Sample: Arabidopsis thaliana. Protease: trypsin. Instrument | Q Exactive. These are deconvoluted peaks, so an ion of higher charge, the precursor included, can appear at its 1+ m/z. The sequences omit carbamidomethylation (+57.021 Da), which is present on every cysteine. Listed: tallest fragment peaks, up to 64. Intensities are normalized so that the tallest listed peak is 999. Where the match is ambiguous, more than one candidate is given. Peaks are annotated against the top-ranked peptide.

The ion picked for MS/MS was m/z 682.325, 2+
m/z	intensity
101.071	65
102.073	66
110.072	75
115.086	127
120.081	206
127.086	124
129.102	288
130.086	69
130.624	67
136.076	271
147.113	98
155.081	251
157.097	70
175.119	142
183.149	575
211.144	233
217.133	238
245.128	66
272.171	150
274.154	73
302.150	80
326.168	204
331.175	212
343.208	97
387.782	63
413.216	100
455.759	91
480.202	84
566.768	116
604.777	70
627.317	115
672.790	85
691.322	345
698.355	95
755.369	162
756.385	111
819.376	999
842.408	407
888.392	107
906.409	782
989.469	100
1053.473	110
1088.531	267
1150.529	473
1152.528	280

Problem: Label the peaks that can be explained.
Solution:
120.081,F immonium
127.086,int GP-CO
129.102,a2
155.081,int GP
157.097,b2
175.119,y1
217.133,int PF-CO
245.128,int PF
302.150,int GPF
343.208,y3
566.768,y11-H2O++
627.317,y6-CH4SO
691.322,y6
698.355,y7-CH4SO
819.376,y8
842.408,y9-CH4SO
888.392,y9-H2O
906.409,y9
1053.473,y10
1150.529,y11

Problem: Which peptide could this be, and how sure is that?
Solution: VGGPFSGASM[+15.9949]NPAR (confidence 99%)